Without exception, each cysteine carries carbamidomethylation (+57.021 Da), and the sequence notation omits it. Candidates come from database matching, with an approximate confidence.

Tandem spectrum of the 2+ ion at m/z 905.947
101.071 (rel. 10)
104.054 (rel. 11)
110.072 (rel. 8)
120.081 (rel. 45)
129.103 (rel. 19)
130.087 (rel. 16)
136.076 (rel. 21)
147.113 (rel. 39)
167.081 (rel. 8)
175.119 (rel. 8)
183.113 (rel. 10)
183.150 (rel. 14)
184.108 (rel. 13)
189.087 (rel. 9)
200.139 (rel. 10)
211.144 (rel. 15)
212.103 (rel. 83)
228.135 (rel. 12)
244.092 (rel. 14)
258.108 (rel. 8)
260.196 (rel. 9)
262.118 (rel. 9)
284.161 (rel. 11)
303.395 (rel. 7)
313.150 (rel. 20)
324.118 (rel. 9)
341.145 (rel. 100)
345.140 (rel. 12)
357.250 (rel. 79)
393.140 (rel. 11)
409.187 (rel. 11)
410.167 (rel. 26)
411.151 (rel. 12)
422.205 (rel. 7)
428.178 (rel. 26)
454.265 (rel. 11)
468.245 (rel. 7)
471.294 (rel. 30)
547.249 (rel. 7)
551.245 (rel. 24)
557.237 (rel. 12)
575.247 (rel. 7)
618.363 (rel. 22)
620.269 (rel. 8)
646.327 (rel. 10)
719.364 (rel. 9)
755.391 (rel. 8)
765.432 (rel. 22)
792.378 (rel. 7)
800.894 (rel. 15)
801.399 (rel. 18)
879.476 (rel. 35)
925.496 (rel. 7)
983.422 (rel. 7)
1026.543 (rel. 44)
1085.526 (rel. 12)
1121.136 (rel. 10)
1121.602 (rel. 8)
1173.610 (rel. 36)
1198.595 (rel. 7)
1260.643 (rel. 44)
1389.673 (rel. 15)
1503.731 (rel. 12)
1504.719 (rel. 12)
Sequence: [Gln->pyro-Glu]-QVPNESFFNFFNPLK
Reliability: 99%
Not ruled out: none in contention
Mods: cyclisation to pyroglutamate on the N-terminus
Chemical formula: C88H119N19O23
Monoisotopic mass: 1809.8726 Da
Intensity explained: 72%
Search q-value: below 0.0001
Source protein: Nucleosome assembly protein 1-like 4 (NAP1L4, Q99733)
Location: 283-297
Organism: Homo sapiens
Peak annotations: 147.113 (y1), 260.196 (y2), 357.250 (y3), 471.294 (y4), 618.363 (y5), 765.432 (y6), 879.476 (y7), 1026.543 (y8), 1173.610 (y9), 1260.643 (y10), 1503.731 (y12), 800.894 (y13++), 422.205 (b4), 551.245 (b5), 129.103 (y1-H2O), 130.087 (y1-NH3), 454.265 (y4-NH3), 792.378 (y13-NH3++), 620.269 (b6-H2O), 183.113 (a2), 183.150 (internal PL-CO), 184.108 (internal PN-CO), 211.144 (internal PL), 212.103 (internal PN), 244.092 (internal NE), 262.118 (internal FN), 341.145 (internal PNE), 409.187 (internal FFN), 428.178 (internal PNES), 575.247 (internal PNESF), 101.071 (Q immonium), 120.081 (F immonium), 801.399 (y13++ 13C)
Probable co-eluting peptide: ADQELMTYSHDNIICGITSVSFSK, 3+, precursor 906.09. Ions: 468.245 (y4), 755.391 (y7), 925.496 (y9), 1085.526 (y10)

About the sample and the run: The sample derives from Homo sapiens. Experimental condition: material: brain tissue; clinical group: idiopathic Parkinson's disease. Enzymatic digestion was performed using trypsin. Measured on Q Exactive HF (HCD).